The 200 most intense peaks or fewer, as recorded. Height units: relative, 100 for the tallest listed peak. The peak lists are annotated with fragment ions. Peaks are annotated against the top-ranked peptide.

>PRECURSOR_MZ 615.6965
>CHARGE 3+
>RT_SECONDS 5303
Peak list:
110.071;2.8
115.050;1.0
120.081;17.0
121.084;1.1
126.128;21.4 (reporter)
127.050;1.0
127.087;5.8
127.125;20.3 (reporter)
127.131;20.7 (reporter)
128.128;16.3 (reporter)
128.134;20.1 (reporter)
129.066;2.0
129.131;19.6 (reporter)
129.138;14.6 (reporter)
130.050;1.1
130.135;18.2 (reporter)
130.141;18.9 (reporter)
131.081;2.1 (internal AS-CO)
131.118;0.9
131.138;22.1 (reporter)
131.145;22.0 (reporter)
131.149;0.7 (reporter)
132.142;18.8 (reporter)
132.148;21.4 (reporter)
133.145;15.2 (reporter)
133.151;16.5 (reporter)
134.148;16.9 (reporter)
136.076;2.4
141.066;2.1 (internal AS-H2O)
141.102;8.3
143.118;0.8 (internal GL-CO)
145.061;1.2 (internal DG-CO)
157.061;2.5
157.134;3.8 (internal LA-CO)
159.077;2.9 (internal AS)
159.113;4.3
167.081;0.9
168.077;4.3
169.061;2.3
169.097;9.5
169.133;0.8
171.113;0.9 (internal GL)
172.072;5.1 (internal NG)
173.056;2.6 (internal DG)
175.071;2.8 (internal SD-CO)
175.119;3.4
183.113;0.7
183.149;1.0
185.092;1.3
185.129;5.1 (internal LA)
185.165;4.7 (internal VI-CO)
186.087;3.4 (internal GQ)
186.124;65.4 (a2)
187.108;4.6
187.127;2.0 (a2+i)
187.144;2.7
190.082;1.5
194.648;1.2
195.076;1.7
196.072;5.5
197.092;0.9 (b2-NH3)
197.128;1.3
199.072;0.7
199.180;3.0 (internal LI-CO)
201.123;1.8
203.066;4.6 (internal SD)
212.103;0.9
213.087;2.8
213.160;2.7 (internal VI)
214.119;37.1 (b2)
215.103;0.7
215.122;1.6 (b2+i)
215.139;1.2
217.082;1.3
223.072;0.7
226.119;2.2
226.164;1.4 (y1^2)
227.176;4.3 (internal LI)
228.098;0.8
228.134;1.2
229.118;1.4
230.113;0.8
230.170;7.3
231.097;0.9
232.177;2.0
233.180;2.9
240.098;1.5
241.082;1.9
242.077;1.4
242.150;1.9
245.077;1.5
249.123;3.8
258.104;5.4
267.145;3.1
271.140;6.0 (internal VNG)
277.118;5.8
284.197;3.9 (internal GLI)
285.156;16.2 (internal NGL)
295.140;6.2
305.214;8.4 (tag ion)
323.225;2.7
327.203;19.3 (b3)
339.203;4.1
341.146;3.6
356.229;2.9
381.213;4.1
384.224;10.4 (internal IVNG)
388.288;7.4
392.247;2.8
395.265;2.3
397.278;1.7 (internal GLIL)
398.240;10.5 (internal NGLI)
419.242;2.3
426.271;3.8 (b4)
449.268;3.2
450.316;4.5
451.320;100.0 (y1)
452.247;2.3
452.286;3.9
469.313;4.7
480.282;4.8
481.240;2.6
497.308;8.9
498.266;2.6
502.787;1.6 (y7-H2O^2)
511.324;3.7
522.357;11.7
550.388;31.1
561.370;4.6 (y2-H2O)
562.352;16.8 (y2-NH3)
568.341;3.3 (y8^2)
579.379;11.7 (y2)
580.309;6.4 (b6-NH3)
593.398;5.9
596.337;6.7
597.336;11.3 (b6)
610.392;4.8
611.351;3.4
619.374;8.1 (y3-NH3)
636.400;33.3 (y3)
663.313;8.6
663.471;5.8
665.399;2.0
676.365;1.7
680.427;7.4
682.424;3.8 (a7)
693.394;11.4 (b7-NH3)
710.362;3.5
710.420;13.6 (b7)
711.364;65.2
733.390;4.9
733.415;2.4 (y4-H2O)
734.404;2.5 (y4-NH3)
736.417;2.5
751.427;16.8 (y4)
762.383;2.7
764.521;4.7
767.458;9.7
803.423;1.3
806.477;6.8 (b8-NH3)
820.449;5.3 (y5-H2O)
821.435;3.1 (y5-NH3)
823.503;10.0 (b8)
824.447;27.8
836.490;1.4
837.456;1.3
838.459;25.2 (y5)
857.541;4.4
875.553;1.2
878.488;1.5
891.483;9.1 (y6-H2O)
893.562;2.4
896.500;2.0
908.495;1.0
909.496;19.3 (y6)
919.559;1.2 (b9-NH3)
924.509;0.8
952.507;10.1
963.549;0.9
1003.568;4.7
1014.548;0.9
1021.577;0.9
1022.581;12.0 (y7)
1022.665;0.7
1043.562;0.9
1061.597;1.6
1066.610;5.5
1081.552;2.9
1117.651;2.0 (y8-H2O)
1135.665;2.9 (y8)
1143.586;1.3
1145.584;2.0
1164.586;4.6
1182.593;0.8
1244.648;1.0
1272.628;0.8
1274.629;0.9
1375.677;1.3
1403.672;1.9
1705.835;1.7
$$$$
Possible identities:
1) NVIVNGLILASDGQK(tmtpro) | near certain
Molecular formula: C75[13C]7H142N20[15N]2O25
Calculated mass: 1844.0692 Da
Error: -0.8 ppm
Matched intensity: 64%
Backbone bonds with an ion: 12 of 14
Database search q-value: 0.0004
Measured neutral mass: 1844.068 Da

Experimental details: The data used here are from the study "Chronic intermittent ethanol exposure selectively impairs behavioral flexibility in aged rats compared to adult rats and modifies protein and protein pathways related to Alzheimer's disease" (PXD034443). Species of origin: Rattus norvegicus. Recorded for this sample: material: hippocampus; time: young adult (8 weeks old at start); tmt mix: ethanol gavage and water gavage rats; fraction: 4. Digestion of the proteins employed trypsin. For these measurements the instrument was Q Exactive HF.